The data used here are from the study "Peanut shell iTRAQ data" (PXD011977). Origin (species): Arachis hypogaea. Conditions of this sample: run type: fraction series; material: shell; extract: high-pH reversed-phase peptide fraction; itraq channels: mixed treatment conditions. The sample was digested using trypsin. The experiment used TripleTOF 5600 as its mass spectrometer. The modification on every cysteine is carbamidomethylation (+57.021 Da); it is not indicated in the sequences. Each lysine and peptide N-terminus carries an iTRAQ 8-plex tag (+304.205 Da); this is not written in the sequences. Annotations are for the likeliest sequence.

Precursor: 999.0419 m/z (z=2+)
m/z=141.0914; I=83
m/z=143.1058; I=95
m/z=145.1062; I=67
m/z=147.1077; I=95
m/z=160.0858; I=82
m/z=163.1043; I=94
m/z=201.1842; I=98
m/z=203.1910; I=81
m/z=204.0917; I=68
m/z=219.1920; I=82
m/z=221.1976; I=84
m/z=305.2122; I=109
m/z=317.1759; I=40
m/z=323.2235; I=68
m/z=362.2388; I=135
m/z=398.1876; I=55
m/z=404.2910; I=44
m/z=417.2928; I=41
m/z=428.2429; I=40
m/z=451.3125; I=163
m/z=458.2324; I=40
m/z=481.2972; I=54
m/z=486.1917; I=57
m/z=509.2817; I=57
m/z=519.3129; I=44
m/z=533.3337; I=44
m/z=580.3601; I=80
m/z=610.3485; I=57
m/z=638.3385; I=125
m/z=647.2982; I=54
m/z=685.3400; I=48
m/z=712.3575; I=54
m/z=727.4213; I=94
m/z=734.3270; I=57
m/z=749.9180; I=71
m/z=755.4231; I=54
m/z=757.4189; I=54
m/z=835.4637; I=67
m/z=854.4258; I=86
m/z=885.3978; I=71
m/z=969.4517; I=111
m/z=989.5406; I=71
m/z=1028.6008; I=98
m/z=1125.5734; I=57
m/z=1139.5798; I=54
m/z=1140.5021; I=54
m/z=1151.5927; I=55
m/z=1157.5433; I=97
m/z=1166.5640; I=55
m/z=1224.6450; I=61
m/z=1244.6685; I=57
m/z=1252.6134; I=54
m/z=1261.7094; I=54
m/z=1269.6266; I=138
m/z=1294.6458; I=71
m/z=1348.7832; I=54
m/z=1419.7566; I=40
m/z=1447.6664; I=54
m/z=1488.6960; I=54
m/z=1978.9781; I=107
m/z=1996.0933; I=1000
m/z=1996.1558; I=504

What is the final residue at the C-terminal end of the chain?
Lysine [K].

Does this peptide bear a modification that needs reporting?
No reportable modification.

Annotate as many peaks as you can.
305.2122 = intact tag; 362.2388 = b1; 451.3125 = y1; 580.3601 = y2; 610.3485 = a3; 638.3385 = b3; 727.4213 = y3; 854.4258 = b5; 969.4517 = b6; 1028.6008 = y6; 1157.5433 = b8; 1252.6134 = b9-18

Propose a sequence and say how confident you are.
1. GFESEDSTIFEK 0.99

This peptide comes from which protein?
FYVE-type domain-containing protein (Ahy_A03g011738, A0A445DRQ4), residues 471 to 482.

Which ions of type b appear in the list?
b1, b3, b5, b6 and b8.

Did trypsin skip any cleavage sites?
None.

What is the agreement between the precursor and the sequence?
The expected m/z is 999.0198, making the error +22.1 ppm.